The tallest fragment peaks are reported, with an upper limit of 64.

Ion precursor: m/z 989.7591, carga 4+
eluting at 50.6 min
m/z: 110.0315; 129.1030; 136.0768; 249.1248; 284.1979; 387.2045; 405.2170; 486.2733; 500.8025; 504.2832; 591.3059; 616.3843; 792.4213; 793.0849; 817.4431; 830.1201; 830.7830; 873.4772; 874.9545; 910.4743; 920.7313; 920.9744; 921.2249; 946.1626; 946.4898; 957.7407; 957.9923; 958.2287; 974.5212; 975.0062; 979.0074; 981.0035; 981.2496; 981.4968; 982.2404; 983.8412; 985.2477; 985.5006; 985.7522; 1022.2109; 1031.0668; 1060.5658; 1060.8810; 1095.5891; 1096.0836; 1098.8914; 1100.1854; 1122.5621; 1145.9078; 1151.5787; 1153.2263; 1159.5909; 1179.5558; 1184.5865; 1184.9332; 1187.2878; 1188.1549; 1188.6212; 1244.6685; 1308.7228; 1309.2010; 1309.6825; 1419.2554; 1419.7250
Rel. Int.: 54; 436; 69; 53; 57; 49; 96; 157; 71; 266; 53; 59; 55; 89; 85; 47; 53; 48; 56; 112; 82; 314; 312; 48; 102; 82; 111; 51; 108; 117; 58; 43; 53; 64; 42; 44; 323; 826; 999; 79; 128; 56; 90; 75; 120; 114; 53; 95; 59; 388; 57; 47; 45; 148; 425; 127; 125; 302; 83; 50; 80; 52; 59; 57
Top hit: EFKVSADDVEGYQLGQEIKADVFQSGDRIDVVGVSR (0.90)
Monoisotopic mass: 3954.9599 Da | Share of listed intensity explained: 64% | Cleavages seen: 17 of 35 | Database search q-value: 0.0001 | Observed mass: 3955.007 Da | Order not shown by the fragments: E1-F2, V9-E10, G11-Q13, G15-Q16, V22-D27, R28-D30, V31-R36
Fragment assignments:
136.0768: imm. Y
249.1248: a2
387.2045: b3-H2O
405.2170: b3
486.2733: b4-H2O
500.8025: y9²⁺
504.2832: b4
616.3843: y6
792.4213: y22³⁺
817.4431: y15²⁺
830.1201: y23³⁺
874.9545: y16²⁺
910.4743: y17²⁺
920.7313: y34⁴⁺
920.9744: y34⁴⁺ isotope
921.2249: y34⁴⁺ 2nd isotope
946.1626: y26³⁺
946.4898: y26³⁺ isotope
974.5212: y18²⁺
985.2477: prec-H2O⁴⁺
985.5006: prec-NH3⁴⁺
985.7522: prec-NH3⁴⁺ isotope
1022.2109: y28³⁺
1031.0668: y19²⁺
1095.5891: y20²⁺
1096.0836: y20²⁺ isotope
1098.8914: y30³⁺
1122.5621: y31³⁺
1151.5787: y32³⁺
1184.5865: y33³⁺
1244.6685: y23²⁺

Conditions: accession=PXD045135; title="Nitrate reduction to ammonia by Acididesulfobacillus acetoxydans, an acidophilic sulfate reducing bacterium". The sample comes from Acididesulfobacillus acetoxydans. Sample details: strain: DSM 29876; material: cells; medium: anoxic basal medium with glycerol and yeast extract; time: mid-exponential phase; treatment: sulfate as electron acceptor (20 mM sulfate). Protease used: trypsin. Tandem mass spectra were obtained on Orbitrap Exploris 480 by means of HCD fragmentation.